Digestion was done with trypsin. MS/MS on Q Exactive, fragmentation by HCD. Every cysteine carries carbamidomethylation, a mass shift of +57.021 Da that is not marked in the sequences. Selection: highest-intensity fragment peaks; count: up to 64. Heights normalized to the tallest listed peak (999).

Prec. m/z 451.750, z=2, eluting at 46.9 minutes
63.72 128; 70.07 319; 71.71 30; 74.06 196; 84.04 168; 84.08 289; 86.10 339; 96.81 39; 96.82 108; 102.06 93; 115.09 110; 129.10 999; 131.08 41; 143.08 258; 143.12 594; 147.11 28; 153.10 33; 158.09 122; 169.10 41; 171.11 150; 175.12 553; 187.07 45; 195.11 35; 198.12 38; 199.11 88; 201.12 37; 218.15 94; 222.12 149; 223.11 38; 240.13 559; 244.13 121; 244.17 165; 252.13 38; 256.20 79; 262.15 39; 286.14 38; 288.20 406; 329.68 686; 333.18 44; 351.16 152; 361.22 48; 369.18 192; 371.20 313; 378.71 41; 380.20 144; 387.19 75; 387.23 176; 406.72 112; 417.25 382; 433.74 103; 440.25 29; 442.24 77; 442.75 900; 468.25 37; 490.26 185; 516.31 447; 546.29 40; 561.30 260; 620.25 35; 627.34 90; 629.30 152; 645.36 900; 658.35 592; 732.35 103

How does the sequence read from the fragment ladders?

The precursor ion (m/z 451.750, charge 2+) has a neutral mass of 901.485 Da.

From the C-terminus, the y series, with water plus one proton (19.018) as its origin:
y1 175.12: +156.10 = R
y2 288.20: +113.08 = L/I
y3 417.25: +129.05 = E
y4 516.31: +99.06 = V
y5 645.36: +129.05 = E
Mass difference, last y ion to MH+: 257.13 = a gap that could be A + W, or E + K, or R + T

That gives {257.13}EVELR; these steps do not settle the rest. Mass does not tell L from I, so L stands for either.

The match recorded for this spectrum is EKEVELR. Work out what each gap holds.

Gap 257.13 -> EK (257.138)
Its calculated mass is 901.487 Da, and the precursor gives 901.485.

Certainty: near certain, 99%
Explained peaks:
175.12	y1
288.20	y2
417.25	y3
516.31	y4
645.36	y5
387.23	y6^2
387.19	b3
158.09	y1-NH3
627.34	y5-H2O
378.71	y6-NH3^2
240.13	b2-H2O
369.18	b3-H2O
468.25	b4-H2O
102.06	a1
442.75	parent-H2O^2
84.04	imm(E-H2O)
84.08	imm(K-NH3)
86.10	imm(L/I)
Probable co-eluting peptide: AATPAEVSR, charge 2, m/z 451.24; its peaks: b2 143.08, b3 244.13, y2 262.15, y3 361.22, y4 490.26, y5 561.30, y6 658.35